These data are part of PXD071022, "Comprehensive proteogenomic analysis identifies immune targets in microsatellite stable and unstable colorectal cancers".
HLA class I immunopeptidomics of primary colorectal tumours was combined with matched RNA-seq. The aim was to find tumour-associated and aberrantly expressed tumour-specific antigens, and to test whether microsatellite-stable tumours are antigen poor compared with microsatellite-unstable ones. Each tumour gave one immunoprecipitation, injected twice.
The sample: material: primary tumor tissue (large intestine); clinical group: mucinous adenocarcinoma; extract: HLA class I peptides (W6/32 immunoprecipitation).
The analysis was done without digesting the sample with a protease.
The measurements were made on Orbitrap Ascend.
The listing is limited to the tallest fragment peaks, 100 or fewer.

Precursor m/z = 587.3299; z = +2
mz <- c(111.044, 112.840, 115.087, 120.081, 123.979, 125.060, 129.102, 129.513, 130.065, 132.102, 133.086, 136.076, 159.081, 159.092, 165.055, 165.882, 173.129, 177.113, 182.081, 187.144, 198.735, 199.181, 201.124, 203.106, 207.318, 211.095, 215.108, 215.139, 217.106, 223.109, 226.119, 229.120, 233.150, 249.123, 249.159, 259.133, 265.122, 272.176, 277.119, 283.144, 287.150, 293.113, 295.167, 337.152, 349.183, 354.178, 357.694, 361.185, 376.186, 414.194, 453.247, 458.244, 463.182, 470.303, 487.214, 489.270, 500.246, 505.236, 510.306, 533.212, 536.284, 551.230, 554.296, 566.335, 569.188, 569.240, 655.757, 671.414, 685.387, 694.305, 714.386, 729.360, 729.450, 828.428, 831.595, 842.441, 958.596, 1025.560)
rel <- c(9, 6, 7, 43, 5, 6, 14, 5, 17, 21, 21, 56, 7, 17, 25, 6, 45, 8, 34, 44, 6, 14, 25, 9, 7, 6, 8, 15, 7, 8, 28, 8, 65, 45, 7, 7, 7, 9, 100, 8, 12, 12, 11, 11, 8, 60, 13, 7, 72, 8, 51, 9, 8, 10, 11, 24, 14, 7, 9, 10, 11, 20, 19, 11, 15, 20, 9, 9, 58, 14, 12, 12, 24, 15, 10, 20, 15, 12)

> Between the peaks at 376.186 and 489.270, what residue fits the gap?
Observed 113.084, residue mass 113.084, matched to leucine or isoleucine (L/I).

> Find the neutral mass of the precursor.
Using (m/z − 1.00728) × 2, the mass is 1172.645 Da.

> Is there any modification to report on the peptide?
Modifications to report: none.

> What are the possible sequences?
FEVLPQQVTI
Confidence: 0.99

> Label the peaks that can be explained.
120.081 [immonium F] | 132.102 [y(1)] | 215.139 [y(2)-H2O] | 233.150 [y(2)] | 249.123 [a(2)] | 277.119 [b(2)] | 354.178 [int(PQQ)] | 376.186 [b(3)] | 453.247 [int(PQQV)] | 489.270 [b(4)] | 554.296 [int(PQQVT)] | 685.387 [y(6)] | 714.386 [b(6)] | 842.441 [b(7)]

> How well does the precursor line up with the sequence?
The m/z should be 587.3293 in theory, so the error is +1.0 ppm.

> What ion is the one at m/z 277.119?
The peak at m/z 277.119 belongs to b(2), i.e. the first 2 residues (FE), charge 1+.

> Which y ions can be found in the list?
y1, y2 and y6.

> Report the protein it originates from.
Utrophin (UTRN, P46939), residues 251 to 260.